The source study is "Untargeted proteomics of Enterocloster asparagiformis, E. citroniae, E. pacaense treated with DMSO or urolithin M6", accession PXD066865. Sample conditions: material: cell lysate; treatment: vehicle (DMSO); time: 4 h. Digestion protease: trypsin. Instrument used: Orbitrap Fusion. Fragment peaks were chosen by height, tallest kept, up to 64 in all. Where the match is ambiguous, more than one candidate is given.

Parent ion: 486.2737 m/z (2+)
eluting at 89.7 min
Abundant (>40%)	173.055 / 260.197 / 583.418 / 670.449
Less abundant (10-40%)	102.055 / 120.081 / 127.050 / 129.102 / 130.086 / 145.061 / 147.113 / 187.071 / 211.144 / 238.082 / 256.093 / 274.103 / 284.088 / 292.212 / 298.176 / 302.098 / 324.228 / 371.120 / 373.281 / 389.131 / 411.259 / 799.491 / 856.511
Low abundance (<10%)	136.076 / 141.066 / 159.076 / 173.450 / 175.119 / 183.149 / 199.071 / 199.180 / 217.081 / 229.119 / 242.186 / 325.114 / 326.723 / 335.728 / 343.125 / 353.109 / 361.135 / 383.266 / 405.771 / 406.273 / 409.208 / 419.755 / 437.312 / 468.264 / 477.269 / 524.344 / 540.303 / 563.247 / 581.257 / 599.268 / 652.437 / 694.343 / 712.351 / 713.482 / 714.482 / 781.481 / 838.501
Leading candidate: DGESPLILK (prob. 99%)
Monoisotopic mass: 970.5335 Da | Matched intensity: 83% | Bonds covered: 7 of 8 | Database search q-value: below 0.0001 | Protein match: Tryptophanase (ABID13_005285, A0A3E2VBV3)
Fragment assignments: 102.055 = imm(E), 129.102 = y1-H2O, 130.086 = y1-NH3, 145.061 = a2, 147.113 = y1, 159.076 = internal GE-CO, 173.055 = b2, 183.149 = internal PL-CO, 187.071 = internal GE, 199.071 = internal ES-H2O, 211.144 = internal PL, 217.081 = internal ES, 242.186 = y2-H2O, 260.197 = y2, 274.103 = a3, 284.088 = b3-H2O, 292.212 = y5++, 298.176 = internal SPL, 302.098 = b3, 324.228 = internal PLI, 326.723 = y6-H2O++, 335.728 = y6++, 361.135 = a4, 371.120 = b4-H2O, 373.281 = y3, 389.131 = b4, 411.259 = internal SPLI, 419.755 = y8-H2O++, 437.312 = internal PLIL, 477.269 = prec-H2O++, 581.257 = b6-H2O, 583.418 = y5, 599.268 = b6, 652.437 = y6-H2O, 670.449 = y6, 694.343 = b7-H2O, 712.351 = b7, 781.481 = y7-H2O, 799.491 = y7, 838.501 = y8-H2O, 856.511 = y8